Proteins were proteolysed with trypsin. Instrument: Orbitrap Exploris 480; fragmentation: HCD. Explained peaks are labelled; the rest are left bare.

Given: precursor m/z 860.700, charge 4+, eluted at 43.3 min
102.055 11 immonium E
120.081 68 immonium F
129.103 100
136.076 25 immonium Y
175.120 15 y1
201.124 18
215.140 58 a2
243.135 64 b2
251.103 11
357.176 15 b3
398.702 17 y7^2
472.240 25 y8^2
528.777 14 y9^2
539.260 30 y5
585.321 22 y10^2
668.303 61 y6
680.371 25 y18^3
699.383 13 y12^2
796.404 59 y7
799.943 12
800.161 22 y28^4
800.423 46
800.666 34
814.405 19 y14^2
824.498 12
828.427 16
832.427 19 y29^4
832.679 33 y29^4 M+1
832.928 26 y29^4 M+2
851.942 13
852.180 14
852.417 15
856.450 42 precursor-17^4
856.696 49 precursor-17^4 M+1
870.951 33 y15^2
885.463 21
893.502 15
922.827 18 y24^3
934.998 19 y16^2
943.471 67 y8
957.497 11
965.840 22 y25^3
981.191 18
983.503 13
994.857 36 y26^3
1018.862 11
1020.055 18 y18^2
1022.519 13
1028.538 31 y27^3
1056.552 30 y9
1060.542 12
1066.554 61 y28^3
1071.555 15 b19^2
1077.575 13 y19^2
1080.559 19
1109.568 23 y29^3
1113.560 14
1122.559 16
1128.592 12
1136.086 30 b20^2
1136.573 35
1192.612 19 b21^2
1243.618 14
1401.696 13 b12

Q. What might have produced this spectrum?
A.
* IENTSELEKELDGLKIDDVEIIFKESGGYR, probability 99%